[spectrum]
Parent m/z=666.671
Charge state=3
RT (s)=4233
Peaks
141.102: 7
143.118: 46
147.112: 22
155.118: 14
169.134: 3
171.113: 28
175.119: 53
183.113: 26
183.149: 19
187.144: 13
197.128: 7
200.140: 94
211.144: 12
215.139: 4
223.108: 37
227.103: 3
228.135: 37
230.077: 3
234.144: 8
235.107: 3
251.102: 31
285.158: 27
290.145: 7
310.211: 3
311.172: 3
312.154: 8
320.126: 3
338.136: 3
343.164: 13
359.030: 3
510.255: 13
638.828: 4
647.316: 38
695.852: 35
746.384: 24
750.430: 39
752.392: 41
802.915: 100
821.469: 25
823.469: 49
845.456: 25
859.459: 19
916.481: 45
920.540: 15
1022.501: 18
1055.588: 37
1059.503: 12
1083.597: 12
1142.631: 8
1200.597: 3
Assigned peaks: 147.112 y(1), 200.140 a(2), 228.135 b(2), 234.144 y(2), 310.211 PIV internal, 320.126 SYS-H2O internal, 338.136 SYS internal, 510.255 y(4), 647.316 y(5), 746.384 y(6), 845.456 y(7), 1055.588 y(9), 1142.631 y(10)
Matches:
  NLQSYSYSPIVVHFESK, very high
Monoisotopic mass: 1996.9894 Da; Matched intensity: 29%; Measured neutral mass: 1996.991 Da

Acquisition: Species of origin: Arabidopsis thaliana. Experimental condition: strain: Col-0; material: roots; treatment: naphthyl acetic acid; dose: 5 µM; time: 3 days after treatment (17 days growth); medium: 0.3x Murashige and Skoog, 1% sucrose, liquid; extract: anti-GFP co-immunoprecipitation of crosslinked microsomes. The digestion used trypsin. Spectra from Q Exactive.